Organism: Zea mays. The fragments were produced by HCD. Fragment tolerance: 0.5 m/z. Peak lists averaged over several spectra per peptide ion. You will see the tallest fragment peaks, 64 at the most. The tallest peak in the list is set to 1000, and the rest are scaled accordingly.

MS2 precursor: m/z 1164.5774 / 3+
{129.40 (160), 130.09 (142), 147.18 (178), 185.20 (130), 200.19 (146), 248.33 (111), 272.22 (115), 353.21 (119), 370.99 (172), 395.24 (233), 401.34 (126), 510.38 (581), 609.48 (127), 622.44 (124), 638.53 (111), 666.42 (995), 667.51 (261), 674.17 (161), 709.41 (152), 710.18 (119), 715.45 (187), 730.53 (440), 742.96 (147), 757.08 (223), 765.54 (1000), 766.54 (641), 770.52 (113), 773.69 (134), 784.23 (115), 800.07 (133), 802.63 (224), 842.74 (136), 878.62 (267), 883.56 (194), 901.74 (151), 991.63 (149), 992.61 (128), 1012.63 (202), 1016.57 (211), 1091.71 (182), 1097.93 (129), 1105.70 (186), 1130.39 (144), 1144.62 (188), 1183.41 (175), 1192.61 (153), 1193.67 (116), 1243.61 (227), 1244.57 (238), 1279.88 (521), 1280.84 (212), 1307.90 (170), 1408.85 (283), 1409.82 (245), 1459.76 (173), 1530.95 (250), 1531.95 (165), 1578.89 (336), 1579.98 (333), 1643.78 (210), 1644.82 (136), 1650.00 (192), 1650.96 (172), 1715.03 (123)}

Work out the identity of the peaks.
m/z 147.18: y1
m/z 248.33: y2
m/z 395.24: y3
m/z 510.38: y4
m/z 609.48: y5
m/z 666.42: y6
m/z 765.54: y7
m/z 878.62: y8
m/z 991.63: y9
m/z 1105.70: y10
m/z 1279.88: y12
m/z 1408.85: y13
m/z 1578.89: y15
m/z 1650.00: y16
m/z 185.20: b2
m/z 715.45: b6
m/z 1016.57: b9
m/z 1144.62: b10
m/z 1243.61: b11
m/z 622.44: b11^2
m/z 1459.76: b13
m/z 730.53: b13^2
m/z 1643.78: b15
m/z 1715.03: b16
m/z 1307.90: b25^2
m/z 883.56: b8-H2O
m/z 272.22: a3
m/z 667.51: y6 13C
m/z 766.54: y7 13C
m/z 1280.84: y12 13C
m/z 1409.82: y13 13C
m/z 1579.98: y15 13C
m/z 1644.82: b15 13C
m/z 1650.96: y16 13C

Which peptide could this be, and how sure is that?
IADDYHSVDQVTDALAQAGLESSNLIVGVDFTK (99%)

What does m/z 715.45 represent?
The peak at m/z 715.45 is b6: the first 6 residues (IADDYH), charge 1+.

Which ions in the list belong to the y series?
y1, y2, y3, y4, y5, y6, y7, y8, y9, y10, y12, y13, y15 and y16.

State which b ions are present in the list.
b2, b6, b9, b10, b11, b13, b15, b16 and b25.